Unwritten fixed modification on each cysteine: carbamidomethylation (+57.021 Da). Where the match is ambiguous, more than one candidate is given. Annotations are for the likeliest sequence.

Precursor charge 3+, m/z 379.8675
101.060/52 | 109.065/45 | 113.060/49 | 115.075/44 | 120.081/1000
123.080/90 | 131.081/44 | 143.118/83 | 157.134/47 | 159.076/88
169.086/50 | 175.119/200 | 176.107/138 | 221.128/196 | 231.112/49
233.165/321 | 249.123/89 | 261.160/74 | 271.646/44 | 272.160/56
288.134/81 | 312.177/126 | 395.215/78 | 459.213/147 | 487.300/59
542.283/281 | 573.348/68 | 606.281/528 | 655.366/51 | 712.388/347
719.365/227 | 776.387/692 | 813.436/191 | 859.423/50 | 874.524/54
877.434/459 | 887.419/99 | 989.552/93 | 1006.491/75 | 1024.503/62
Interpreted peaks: immonium F at 120.081, int(TG-CO) at 131.081, int(TG) at 159.076, y1 at 175.119, int(FT-CO) at 221.128, int(FT-H2O) at 231.112, a2 at 233.165, int(FT) at 249.123, b2 at 261.160, int(TGL) at 272.160, y2 at 312.177, y3-CH4SO at 395.215, y3 at 459.213, y4-CH4SO at 542.283, y4 at 606.281, y5-CH4SO at 655.366, y6-CH4SO at 712.388, y5 at 719.365, y6 at 776.387, y7-CH4SO at 813.436, y7-H2O at 859.423, y7 at 877.434, y8-H2O at 1006.491, y8 at 1024.503
Proposed sequence: IFTGLFM[Oxidation]HR
ID confidence: 0.99
Mods: oxidation on M7
Elemental formula: C53H80N14O12S
Calculated monoisotopic mass: 1136.5801 Da
Intensity explained: 83%
Backbone bonds with an ion: 8 of 8
Measured neutral mass: 1136.581 Da
Order not shown by the fragments: none

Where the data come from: In terms of species, the sample is from Nicotiana benthamiana. The sample: material: leaf nuclear fractions and isolated Cajal bodies; extract: fluorescence-activated sorted nuclei and particles, crosslink reversed; method: label-free, Orbitrap Exploris 480, top20 HCD; pooled peak list. Enzyme used for proteolysis: trypsin. Peaks come from MaxQuant's processed lists, in which most multiply charged fragments are given as 1+.